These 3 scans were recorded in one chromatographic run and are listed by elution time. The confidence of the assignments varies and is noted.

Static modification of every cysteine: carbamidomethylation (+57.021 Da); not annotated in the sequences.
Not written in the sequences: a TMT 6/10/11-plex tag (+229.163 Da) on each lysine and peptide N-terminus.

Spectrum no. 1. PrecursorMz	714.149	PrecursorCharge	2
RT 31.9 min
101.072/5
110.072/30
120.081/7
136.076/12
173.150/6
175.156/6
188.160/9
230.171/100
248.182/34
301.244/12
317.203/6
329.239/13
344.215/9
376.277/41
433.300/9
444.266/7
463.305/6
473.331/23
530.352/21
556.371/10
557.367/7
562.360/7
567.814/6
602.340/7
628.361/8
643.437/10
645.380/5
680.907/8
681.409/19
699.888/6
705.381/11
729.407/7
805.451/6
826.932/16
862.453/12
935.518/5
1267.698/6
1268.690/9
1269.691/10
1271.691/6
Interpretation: unassigned

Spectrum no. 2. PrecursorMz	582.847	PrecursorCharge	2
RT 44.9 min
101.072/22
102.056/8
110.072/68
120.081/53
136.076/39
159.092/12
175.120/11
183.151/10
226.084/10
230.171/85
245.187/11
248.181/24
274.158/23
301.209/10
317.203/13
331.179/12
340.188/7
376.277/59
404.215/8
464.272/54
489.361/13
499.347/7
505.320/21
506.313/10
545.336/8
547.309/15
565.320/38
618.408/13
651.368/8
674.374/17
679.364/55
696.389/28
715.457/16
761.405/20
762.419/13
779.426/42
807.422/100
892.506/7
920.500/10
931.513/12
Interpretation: SFTNQIIL, 0.80; alternatively something else, 0.20
Peak assignments:
mz,ion
101.072,immonium Q
120.081,immonium F
230.171,tag ion
245.187,y2
317.203,b1
464.272,b2
547.309,b3-H2O
565.320,b3
651.368,a4
679.364,b4
779.426,a5
807.422,b5
892.506,a6
920.500,b6

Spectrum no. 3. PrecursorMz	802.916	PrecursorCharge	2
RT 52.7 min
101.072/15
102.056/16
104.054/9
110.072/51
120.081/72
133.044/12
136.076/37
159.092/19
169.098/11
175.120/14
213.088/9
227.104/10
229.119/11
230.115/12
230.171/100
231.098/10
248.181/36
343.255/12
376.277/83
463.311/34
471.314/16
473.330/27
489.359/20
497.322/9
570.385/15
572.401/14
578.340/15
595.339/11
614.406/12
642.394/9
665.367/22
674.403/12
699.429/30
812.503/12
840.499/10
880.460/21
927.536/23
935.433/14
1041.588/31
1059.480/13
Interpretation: unassigned

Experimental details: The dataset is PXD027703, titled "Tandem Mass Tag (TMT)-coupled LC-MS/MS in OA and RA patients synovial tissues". The sample analysed here came from Homo sapiens. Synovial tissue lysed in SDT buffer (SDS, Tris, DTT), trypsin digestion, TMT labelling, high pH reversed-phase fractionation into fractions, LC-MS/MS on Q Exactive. Experimental condition: run type: fraction series; material: synovial tissue; mixed groups: rheumatoid arthritis pools and osteoarthritis pools; extract: high pH reversed-phase peptide fraction. The sample was digested using trypsin. The measurements used Q Exactive as the mass spectrometer and HCD for fragmentation.